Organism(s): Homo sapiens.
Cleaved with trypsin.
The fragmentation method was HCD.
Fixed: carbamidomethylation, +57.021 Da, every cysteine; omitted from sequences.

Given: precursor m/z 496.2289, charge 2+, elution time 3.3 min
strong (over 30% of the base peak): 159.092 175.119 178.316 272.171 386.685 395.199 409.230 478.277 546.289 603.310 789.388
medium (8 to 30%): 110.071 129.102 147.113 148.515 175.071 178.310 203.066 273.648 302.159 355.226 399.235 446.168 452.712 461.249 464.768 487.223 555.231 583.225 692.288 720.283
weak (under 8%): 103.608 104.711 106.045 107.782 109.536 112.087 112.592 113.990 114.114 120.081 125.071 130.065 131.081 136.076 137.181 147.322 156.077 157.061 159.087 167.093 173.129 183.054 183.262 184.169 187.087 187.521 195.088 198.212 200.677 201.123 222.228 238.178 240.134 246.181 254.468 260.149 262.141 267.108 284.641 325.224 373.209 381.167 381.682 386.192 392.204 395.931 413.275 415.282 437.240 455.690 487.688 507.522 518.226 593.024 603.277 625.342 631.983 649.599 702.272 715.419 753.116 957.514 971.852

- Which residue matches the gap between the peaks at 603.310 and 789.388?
  Observed 186.078, residue mass 186.079, matched to tryptophan (W).

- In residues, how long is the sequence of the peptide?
  8 residues in total.

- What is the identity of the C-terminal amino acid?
  Residue: arginine (R).

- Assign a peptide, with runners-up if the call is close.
  1) SDWGHHPR [confident]

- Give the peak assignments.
  395.199,y6^2
272.171,y2
603.310,y5
159.092,immonium W
409.230,y3
546.289,y4
386.685,y6-NH3^2
175.119,y1
789.388,y6
487.223,precursor-H2O^2
273.648,y4^2
583.225,b5
110.071,immonium H
555.231,a5
302.159,y5^2
720.283,b6
692.288,a6
452.712,y7^2
203.066,b2
175.071,a2
446.168,b4
518.226,int. WGHH
381.167,int. WGH
167.093,int. GH-CO
702.272,b6-H2O
195.088,int. GH
392.204,y3-NH3
112.087,immonium R-NH3

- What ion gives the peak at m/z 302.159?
  Ion y5^2 is the peak at m/z 302.159: the last 5 residues (GHHPR), charge 2+.

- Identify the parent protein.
  Low-density lipoprotein receptor-related protein 2 (LRP2, P98164), residues 1571 to 1578.

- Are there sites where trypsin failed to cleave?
  No missed sites.

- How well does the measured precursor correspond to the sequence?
  A theoretical m/z of 496.2283 puts the error at +1.2 ppm.